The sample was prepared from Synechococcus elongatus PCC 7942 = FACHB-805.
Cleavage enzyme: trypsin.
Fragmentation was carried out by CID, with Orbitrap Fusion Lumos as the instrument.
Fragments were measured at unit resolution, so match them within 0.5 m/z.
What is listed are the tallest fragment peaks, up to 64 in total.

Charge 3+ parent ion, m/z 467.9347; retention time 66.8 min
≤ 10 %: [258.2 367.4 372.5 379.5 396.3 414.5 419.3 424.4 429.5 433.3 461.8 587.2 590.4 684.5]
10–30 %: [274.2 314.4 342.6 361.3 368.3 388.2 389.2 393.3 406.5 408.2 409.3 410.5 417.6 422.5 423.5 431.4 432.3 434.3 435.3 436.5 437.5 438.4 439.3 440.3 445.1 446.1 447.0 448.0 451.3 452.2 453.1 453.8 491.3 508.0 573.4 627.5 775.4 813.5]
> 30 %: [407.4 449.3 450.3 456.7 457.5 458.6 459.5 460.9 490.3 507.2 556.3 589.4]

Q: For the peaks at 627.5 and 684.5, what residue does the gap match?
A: Between the peaks lies a gap of 57.0, matching glycine (G), for which the residue mass is 57.0.

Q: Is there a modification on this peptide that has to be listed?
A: Yes, the following: a TMT 6/10/11-plex tag on the N-terminus.

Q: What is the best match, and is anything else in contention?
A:
1) [TMT6plex]-AAAIAGEVTDVR: 99%

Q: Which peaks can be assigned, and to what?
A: 456.7 = b8^2 | 490.3 = y4 | 407.4 = b7^2 | 507.2 = b9^2 | 556.3 = b4 | 589.4 = y5 | 627.5 = b5 | 389.2 = y3 | 388.2 = y7^2 | 813.5 = b7 | 491.3 = y4 iso1 | 274.2 = y2 | 775.4 = y7 | 590.4 = y5 iso1 | 684.5 = b6

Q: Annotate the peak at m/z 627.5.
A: The signal at m/z 627.5 corresponds to b5, namely the first 5 residues (AAAIA), charge 1+.

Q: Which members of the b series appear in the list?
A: b4, b5, b6, b7, b8 and b9.